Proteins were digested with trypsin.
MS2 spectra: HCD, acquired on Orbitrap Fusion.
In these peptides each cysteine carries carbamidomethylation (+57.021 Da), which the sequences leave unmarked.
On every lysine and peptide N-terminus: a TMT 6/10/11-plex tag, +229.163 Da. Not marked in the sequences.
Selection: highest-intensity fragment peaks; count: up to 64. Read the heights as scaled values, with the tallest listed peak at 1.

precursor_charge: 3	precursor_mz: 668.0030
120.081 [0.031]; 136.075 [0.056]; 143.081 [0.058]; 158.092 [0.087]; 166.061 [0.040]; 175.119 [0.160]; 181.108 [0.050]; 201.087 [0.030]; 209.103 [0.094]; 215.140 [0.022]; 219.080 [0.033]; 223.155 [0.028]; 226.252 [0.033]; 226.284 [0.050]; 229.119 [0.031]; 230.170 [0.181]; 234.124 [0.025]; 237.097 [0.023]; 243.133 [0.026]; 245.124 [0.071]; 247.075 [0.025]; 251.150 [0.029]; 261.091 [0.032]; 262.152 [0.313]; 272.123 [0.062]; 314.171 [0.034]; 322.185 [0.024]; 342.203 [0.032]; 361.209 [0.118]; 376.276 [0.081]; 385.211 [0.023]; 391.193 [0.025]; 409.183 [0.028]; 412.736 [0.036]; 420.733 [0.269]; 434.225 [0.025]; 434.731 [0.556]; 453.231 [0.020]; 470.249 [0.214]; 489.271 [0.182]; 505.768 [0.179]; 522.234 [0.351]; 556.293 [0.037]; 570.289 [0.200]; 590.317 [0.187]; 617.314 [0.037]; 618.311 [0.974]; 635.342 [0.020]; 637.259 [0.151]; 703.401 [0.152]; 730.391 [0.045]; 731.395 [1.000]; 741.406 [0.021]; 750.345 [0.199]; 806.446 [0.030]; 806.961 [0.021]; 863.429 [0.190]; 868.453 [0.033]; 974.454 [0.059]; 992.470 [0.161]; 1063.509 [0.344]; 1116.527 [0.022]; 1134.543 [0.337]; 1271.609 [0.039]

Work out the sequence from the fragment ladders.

Precursor: m/z 668.0030; charge: 3+; neutral mass: 2000.987 Da.

y series (read from the C-terminus; start 19.018, water plus a proton):
y1 175.119: +156.101 = R
y2 262.152: +87.033 = S
y3 391.193: +129.041 = E
y4 522.234: +131.041 = M
y5 637.259: +115.025 = D
y6 750.345: +113.086 = L/I
y7 863.429: +113.084 = L/I
y8 992.470: +129.041 = E
y9 1063.509: +71.039 = A
y10 1134.543: +71.034 = A
y11 1271.609: +137.066 = H
The last y ion falls 730.39 short of MH+, which corresponds to residues not identified by this step

b-ion ladder, read starting at the N-terminus, from a single proton (1.007):
b1 361.209: +360.202 = M with the terminal +229.16
b2 489.271: +128.062 = Q
b3 618.311: +129.040 = E
b4 731.395: +113.084 = L/I
b5 868.453: +137.058 = H

Match = MQELHAAEILDMESR, mass (calc.) = 2000.986 Da. The ladders do not distinguish L from I.

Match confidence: high
What each peak is:
mz,ion
143.08,int. AA
158.09,y(1)-NH3
175.12,y(1)
181.11,int. HA-CO
201.09,int. AE
209.10,int. HA
215.14,int. EL-CO
219.08,int. DM-CO
223.16,int. LH-CO
229.12,int. LD
230.17,cleaved tag
243.13,int. EL
245.12,y(2)-NH3
247.08,int. DM
251.15,int. LH
261.09,int. ME
262.15,y(2)
272.12,int. AAE
314.17,int. AEI
322.19,int. LHA
342.20,int. ILD
361.21,b(1)
385.21,int. AAEI
391.19,y(3)
409.18,int. HAAE
434.73,b(5)(2+)
470.25,b(6)(2+)
489.27,b(2)
505.77,b(7)(2+)
522.23,y(4)
570.29,b(8)(2+)
590.32,a(3)
618.31,b(3)
637.26,y(5)
703.40,a(4)
731.40,b(4)
750.35,y(6)
863.43,y(7)
868.45,b(5)
974.45,y(8)-H2O
992.47,y(8)
1063.51,y(9)
1116.53,y(10)-H2O
1134.54,y(10)
1271.61,y(11)